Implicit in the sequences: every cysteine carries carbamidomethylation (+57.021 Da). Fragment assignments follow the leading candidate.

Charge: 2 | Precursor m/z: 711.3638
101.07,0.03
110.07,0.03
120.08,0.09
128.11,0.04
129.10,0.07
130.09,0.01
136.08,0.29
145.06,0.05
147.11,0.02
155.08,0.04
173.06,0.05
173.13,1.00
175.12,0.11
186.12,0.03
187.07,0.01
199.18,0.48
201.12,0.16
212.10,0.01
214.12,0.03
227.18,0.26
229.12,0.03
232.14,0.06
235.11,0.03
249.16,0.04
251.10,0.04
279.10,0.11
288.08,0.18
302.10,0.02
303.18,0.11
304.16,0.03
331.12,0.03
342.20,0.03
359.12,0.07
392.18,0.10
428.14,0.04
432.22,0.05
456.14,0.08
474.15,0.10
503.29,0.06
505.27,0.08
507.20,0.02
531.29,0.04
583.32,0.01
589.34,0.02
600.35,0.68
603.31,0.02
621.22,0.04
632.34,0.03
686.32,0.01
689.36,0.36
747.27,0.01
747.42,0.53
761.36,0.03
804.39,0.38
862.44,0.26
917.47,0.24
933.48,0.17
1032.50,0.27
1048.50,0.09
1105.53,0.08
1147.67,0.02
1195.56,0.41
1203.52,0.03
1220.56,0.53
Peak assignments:
- immonium Q, 101.07
- immonium Y, 136.08
- DG-CO internal, 145.06
- DG internal, 173.06
- TV-CO internal, 173.13
- y1, 175.12
- a2, 199.18
- TV internal, 201.12
- b2, 227.18
- DL internal, 229.12
- YD-CO internal, 251.10
- YD internal, 279.10
- y2, 304.16
- LYD internal, 392.18
- y3, 432.22
- b4, 505.27
- y4, 531.29
- y5, 632.34
- y6, 689.36
- y7, 804.39
- y8, 917.47
- y9, 1032.50
- y10, 1195.56
Shortlist:
1. LLYDLDGTVQER 99%
Molecular formula: C62H100N16O22; Mass error: -4.8 ppm; Observed mass: 1420.713 Da; Order not shown by the fragments: none

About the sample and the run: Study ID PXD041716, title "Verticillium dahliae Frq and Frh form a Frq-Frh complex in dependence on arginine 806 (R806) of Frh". The sample under study is from Verticillium dahliae JR2. The sample: strain: JR2; material: mycelium; medium: simulated xylem medium; time: 2 days; extract: GFP pull-down eluate. Peptides were produced with trypsin as the protease. MS used: Q Exactive HF. Peaks come from MaxQuant's processed lists, in which most multiply charged fragments are given as 1+.